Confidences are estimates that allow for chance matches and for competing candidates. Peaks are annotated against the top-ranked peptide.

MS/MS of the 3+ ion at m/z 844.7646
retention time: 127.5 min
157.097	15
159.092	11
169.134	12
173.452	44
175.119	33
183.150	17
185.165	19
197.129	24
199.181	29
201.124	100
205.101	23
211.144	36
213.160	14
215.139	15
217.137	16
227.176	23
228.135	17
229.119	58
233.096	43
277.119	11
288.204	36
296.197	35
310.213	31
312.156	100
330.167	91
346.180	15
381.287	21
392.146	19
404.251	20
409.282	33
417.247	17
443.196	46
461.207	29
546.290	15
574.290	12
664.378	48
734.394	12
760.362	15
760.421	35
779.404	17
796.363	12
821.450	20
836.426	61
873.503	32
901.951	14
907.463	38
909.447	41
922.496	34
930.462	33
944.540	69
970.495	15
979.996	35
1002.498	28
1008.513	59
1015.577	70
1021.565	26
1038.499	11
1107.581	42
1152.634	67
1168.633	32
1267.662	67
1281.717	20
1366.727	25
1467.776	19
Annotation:
175.119 y1 +R
288.204 y2 +L
417.247 y3 +E
546.290 y4 +E
760.421 y6 +TL
873.503 y7 +I
944.540 y8 +A
1015.577 y9 +A
1152.634 y10 +H
1267.662 y11 +D
1366.727 y12 +V
1467.776 y13 +T
734.394 y13^2+
901.951 y16^2+ +N(+0.98)GY
930.462 y17^2+ +G
979.996 y18^2+ +V
229.119 b2 +DI
330.167 b3 +T
461.207 b4 +M
574.290 b5 +I
312.156 b3-H2O
443.196 b4-H2O
201.124 a2
157.097 int(VG)
185.165 int(IV-CO)
197.129 int(IT-H2O)
205.101 int(TM-CO)
213.160 int(IV)
215.139 int(IT)
233.096 int(TM)
346.180 int(ITM)
Interpretation: DITMIVGN(+0.98)GYTVDHAAITLEELR
Match confidence: probable, 95%
Close rivals: none found
Theoretical neutral mass: 2531.2578 Da | Intensity explained: 57% | Bond coverage: 18 of 22 | Protein: L-erythro-3,5-diaminohexanoate dehydrogenase (kdd, Q8RHX3) | Location: 309-331 | Observed mass: 2531.272 Da

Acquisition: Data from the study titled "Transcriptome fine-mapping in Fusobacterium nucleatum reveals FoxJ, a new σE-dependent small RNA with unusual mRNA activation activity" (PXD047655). The material is from Fusobacterium nucleatum subsp. nucleatum ATCC 23726. Gel band excision with in-gel trypsin digestion, or reduction/alkylation, acetone precipitation, Lys-C/trypsin digestion of total protein; nanoLC-MS/MS on Orbitrap Fusion ETD with EASY-nLC 1000; MaxQuant label-free quantification. Conditions of this sample: strain: ATCC 23726; material: cells; genome: NZ_CP028109.1. Peptides were generated by digestion with trypsin. Precursors were fragmented using HCD; instrument: Orbitrap Fusion.